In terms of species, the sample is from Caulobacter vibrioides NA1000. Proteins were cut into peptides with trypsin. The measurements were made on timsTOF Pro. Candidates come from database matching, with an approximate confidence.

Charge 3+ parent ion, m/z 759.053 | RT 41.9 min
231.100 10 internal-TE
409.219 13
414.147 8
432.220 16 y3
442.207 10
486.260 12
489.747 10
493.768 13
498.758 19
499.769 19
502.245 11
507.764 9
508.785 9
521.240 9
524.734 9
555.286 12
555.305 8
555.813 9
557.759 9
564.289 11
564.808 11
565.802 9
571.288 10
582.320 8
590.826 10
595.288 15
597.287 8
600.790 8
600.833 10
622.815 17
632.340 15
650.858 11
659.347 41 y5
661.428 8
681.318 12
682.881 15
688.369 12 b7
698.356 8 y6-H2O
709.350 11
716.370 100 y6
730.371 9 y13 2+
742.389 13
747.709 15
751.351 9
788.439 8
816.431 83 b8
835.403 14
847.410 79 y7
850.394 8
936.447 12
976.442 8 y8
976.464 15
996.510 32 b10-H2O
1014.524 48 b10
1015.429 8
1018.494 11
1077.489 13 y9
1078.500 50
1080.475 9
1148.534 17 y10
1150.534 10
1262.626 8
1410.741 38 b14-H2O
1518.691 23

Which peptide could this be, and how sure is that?
IPSAVGYQPTLATEMGNLQER
Match confidence: firm, 99%
Other candidates: -

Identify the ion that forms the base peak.
The peak at m/z 716.370 belongs to y6, i.e. the last 6 residues (GNLQER), charge 1+.

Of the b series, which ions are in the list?
b7, b8 and b10.

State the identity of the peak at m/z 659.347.
For m/z 659.347, the assignment is y5: the last 5 residues (NLQER), charge 1+.

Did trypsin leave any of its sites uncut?
Missed cleavages: none.